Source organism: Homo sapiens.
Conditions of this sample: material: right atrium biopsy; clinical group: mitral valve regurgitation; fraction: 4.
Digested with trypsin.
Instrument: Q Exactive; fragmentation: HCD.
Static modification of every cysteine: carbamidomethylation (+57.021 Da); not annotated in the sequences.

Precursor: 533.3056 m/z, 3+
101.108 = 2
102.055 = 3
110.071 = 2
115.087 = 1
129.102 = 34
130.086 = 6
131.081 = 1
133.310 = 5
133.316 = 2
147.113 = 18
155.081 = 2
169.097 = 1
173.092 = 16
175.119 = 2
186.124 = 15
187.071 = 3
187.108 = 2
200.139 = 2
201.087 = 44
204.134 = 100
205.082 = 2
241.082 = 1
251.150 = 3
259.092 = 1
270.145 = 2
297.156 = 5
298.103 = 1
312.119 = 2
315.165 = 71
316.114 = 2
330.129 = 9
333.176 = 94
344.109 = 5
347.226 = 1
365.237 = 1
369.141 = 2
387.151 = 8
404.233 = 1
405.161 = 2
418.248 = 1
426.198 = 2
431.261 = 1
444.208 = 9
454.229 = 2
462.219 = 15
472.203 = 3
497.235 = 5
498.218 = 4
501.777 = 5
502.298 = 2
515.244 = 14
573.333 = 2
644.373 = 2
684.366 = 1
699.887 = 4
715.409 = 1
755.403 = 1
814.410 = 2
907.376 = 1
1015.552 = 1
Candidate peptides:
#1 KAPGTKGTAAAAAAAAAAK - 0.90
Modifications: none
Elemental formula: C68H120N22O22
Theoretical neutral mass: 1596.8948 Da
Bond coverage: 8 of 18
Protein: Large ribosomal subunit protein eL14 (RPL14, P50914)
Taxon: Homo sapiens
Precursor neutral mass: 1596.895 Da
Order not shown by the fragments: K1-A2, P3-K6, G7-A10
Marked peaks: 147.11 -> y1 +K, 431.26 -> y5, 502.30 -> y6 +A, 573.33 -> y7 +A, 644.37 -> y8 +A, 715.41 -> y9 +A, 1015.55 -> y13, 699.89 -> y17++, 200.14 -> b2 +KA, 129.10 -> y1-H2O, 130.09 -> y1-NH3, 169.10 -> b4-NH3++, 101.11 -> a1